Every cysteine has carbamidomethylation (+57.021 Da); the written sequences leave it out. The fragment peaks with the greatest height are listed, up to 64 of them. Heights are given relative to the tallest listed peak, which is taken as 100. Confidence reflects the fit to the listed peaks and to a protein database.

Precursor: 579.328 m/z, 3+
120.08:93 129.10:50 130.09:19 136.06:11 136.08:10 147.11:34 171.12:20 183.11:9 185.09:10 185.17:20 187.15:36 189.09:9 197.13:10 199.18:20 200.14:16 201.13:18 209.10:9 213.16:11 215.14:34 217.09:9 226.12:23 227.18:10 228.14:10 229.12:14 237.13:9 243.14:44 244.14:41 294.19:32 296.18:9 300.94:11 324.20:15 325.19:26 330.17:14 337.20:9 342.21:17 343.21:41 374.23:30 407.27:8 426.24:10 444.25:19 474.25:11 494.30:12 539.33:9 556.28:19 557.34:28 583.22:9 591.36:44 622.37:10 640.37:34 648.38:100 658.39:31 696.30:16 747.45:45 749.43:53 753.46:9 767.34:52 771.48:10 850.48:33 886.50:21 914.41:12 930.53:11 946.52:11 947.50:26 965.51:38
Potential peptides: {"DKVTITLDTTGPSLFK": "about even, 50%", "DKVTLTLDTTGPSLFK": "about even, 50%"}
Neutral mass: 1734.962 Da
Fragment matches, taking the likeliest candidate:
immonium F 120.08
y(1)-H2O 129.10
y(1)-NH3 130.09
y(1) 147.11
internal VT-H2O 183.11
internal PS 185.09
internal TI-CO 187.15
internal DT-CO 189.09
internal TI-H2O 197.13
internal VT 201.13
internal TI 215.14
internal DT 217.09
b(2)-H2O 226.12
internal LD 229.12
y(2) 294.19
y(5)++ 296.18
b(3)-H2O 325.19
internal TLD 330.17
b(3) 343.21
y(3) 407.27
b(4)-H2O 426.24
b(4) 444.25
y(9)-H2O++ 474.25
y(4) 494.30
b(5)-H2O 539.33
b(5) 557.34
y(5) 591.36
b(6)-H2O 640.37
y(6) 648.38
b(6) 658.39
y(7) 749.43
b(7)-H2O 753.46
b(7) 771.48
y(8) 850.48
b(8) 886.50
y(9)-H2O 947.50
y(9) 965.51

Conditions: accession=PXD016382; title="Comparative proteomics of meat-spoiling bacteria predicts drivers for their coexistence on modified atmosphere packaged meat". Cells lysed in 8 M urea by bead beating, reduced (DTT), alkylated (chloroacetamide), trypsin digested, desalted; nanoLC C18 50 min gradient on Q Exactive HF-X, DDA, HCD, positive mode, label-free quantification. Sample details: material: bacterial cells; medium: meat simulation medium; time: exponential growth phase. Digestion enzyme: trypsin. The instrument in this experiment was Q Exactive HF-X; ions were fragmented by HCD.